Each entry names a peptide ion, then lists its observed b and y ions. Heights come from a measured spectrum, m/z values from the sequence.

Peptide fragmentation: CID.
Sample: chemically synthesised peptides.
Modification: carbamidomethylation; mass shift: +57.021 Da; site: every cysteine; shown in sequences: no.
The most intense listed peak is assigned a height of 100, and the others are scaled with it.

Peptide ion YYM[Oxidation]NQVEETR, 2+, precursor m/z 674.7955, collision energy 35
276.167 32 y2
327.134 14 b2
405.209 40 y3
474.169 27 b3
511.732 67 y8^2
534.252 97 y4
588.212 12 b4
593.264 43 y9^2
633.320 92 y5
716.271 25 b5
761.379 23 y6
815.339 27 b6
875.422 100 y7
944.382 16 b7
1022.457 85 y8
1073.424 12 b8
1174.472 6 b9
1185.521 2 y9

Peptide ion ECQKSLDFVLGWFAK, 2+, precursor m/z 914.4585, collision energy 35
365.218 29 y3
551.298 12 y4
608.319 53 y5
633.266 6 b5
721.403 59 y6
732.353 12 b12^2
746.350 24 b6
769.922 18 y13^2
820.472 35 y7
841.406 12 b14^2
849.937 29 y14^2
861.377 71 b7
967.540 100 y8
1008.445 12 b8
1082.567 59 y9
1107.514 18 b9
1195.651 35 y10
1220.598 24 b10
1277.620 12 b11
1282.683 94 y11
1410.778 18 y12
1463.699 24 b12
1610.767 12 b13
1681.804 12 b14

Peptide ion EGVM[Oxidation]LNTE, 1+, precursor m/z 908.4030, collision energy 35
363.151 4 y3
433.175 35 b4
476.235 30 y4
546.259 100 b5
623.271 91 y5
660.302 78 b6
722.339 17 y6
761.350 87 b7

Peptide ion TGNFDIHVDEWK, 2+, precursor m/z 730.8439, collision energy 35
273.119 7 b3
333.192 43 y2
393.182 3 b7^2
420.188 8 b4
442.717 2 b8^2
462.235 18 y3
463.740 3 y7^2
500.230 10 b9^2
521.254 3 y8^2
535.215 20 b5
577.262 47 y4
594.788 22 y9^2
648.299 17 b6
651.809 43 y10^2
657.791 5 b11^2
676.330 39 y5
680.320 18 y11^2
785.358 23 b7
813.389 100 y6
884.426 45 b8
926.473 54 y7
999.453 38 b9
1041.500 57 y8
1128.496 77 b10
1188.568 22 y9
1302.611 2 y10
1314.575 23 b11